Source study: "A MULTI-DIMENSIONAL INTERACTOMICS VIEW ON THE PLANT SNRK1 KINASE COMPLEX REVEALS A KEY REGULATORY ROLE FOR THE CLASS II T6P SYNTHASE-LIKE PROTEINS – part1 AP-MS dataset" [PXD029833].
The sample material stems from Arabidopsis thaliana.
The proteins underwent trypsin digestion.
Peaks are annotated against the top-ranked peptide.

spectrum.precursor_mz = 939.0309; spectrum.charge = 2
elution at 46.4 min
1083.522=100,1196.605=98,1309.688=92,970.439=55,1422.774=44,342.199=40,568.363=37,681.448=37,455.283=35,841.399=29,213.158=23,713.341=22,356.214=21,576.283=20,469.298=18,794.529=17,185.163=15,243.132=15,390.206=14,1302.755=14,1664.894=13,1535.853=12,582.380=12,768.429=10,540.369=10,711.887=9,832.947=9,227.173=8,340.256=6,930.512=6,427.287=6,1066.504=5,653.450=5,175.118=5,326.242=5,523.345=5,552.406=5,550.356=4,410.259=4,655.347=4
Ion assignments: 175.12 -> y1, 185.16 -> a2, 213.16 -> b2, 227.17 -> internal-LL, 243.13 -> internal-LE, 340.26 -> internal-LLL, 342.20 -> b3, 356.21 -> internal-LEL, 390.21 -> y3, 427.29 -> a4, 455.28 -> b4, 469.30 -> internal-LELL, 540.37 -> a5, 550.36 -> b5-H2O, 568.36 -> b5, 576.28 -> y4, 653.45 -> a6, 655.35 -> y10++, 681.45 -> b6, 711.89 -> y11++, 713.34 -> y5, 768.43 -> y12++, 794.53 -> b7, 832.95 -> y13++, 841.40 -> y6, 930.51 -> precursor-NH3++, 970.44 -> y7, 1066.50 -> y8-NH3, 1083.52 -> y8, 1196.61 -> y9, 1309.69 -> y10, 1422.77 -> y11, 1535.85 -> y12, 1664.89 -> y13
ID: VLELLLILEQHWSQR
Confidence in the match: high
Could also be: -
Molecular formula: C87H141N23O23
Monoisotopic mass: 1876.0571 Da
Precursor error: -5.2 ppm
Share of listed intensity explained: 95%
Bond coverage: 12 of 14